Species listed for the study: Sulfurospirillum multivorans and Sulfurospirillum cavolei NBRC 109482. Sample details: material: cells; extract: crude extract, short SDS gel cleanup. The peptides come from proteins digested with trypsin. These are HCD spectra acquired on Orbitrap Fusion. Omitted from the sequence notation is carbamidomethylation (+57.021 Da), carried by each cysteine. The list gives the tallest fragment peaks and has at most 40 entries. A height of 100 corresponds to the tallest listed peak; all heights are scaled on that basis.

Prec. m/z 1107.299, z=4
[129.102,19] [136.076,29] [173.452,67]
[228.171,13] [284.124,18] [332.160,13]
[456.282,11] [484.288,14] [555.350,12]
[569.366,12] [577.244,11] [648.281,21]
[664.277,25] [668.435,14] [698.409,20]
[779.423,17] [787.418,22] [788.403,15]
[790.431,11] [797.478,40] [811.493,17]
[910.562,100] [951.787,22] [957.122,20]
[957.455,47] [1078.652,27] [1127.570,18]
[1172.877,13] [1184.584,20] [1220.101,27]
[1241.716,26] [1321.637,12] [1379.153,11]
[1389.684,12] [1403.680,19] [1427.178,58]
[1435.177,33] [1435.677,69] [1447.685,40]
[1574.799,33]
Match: VKVELEVLPAYM[+15.9949]NAPDAMADDAIEIHPGTPNVYFTNHISK
Estimated probability: 75%
Other contenders: VKVELEVLPAYMNAPDAM[+15.9949]ADDAIEIHPGTPNVYFTNHISK (prob. 15%)
Protein: Aldehyde oxidoreductase (SMUL_2101, A0AA86AMD8) | Protein positions: 299-338 | Precursor neutral mass: 4425.167 Da
Peak assignments for the leading candidate:
484.288,y4
1574.799,y14
1184.584,y21^2+
1220.101,y22^2+
1427.178,y26^2+
951.787,y26^3+
1172.877,y32^3+
228.171,b2
456.282,b4
569.366,b5
698.409,b6
797.478,b7
910.562,b8
1078.652,b10
1241.716,b11
787.418,b14^2+
129.102,y1-H2O
284.124,internal-APD
332.160,internal-PAY
664.277,internal-PAYM[+15.9949]NA
136.076,imm Y